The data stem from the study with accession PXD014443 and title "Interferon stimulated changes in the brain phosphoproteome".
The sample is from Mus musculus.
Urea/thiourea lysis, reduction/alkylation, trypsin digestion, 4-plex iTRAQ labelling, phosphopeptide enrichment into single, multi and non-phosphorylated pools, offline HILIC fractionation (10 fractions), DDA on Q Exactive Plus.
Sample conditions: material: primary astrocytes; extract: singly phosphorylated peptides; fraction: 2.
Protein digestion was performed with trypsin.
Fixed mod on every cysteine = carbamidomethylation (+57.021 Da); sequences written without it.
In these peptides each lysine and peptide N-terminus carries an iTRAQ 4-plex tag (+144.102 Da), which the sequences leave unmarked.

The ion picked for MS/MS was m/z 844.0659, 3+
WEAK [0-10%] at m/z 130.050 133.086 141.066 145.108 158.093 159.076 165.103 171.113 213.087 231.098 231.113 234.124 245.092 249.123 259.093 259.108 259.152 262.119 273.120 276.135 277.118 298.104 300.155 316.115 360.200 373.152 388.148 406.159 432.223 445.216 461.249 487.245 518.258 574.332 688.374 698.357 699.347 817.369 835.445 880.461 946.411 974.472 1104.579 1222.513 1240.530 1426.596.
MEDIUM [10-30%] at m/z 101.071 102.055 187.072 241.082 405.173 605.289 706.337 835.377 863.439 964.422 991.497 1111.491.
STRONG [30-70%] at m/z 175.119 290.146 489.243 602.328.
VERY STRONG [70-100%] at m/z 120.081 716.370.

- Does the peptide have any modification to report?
  Nope.

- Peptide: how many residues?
  Residues: 20.

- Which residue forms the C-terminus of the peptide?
  Arginine [R].

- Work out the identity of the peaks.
  101.071 Imm-Q
102.055 Imm-E
120.081 Imm-F
145.108 whole tag
158.093 y1-NH3+
159.076 int(GE-CO)
171.113 int(LG)
175.119 y1+
187.072 int(GE)
213.087 int(TE-H2O)
231.098 int(TE)
234.124 int(NF-CO)
241.082 int(EE-H2O)
249.123 int(EF-CO)
259.093 int(EE)
259.108 int(EF-H2O)
259.152 b1+
262.119 int(NF)
273.120 y2-NH3+
276.135 int(FQ)
277.118 int(EF)
290.146 y2+
298.104 int(GEE-H2O)
300.155 int(LGE)
316.115 int(GEE)
360.200 b2+
388.148 y3-NH3+
405.173 y3+
406.159 int(EEF)
461.249 a3+
489.243 b3+
518.258 y4+
574.332 a4+
602.328 b4+
605.289 y5+
688.374 a5+
698.357 b5-H2O+
699.347 b5-NH3+
706.337 y6+
716.370 b5+
817.369 y7-H2O+
835.377 y7+
835.445 a6+
863.439 b6+
946.411 y8-H2O+
964.422 y8+
974.472 b7-NH3+
991.497 b7+
1104.579 b8+
1111.491 y9+
1222.513 y10-H2O+
1240.530 y10+
1426.596 y12+

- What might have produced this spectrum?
  NTEINFQLGEEFEETSIDDR, 0.99

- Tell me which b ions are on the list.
  b1, b2, b3, b4, b5, b6, b7 and b8.

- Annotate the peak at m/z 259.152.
  That's b1+ at m/z 259.152, in other words the first residue (N), charge 1+.

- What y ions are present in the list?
  y1, y2, y3, y4, y5, y6, y7, y8, y9, y10 and y12.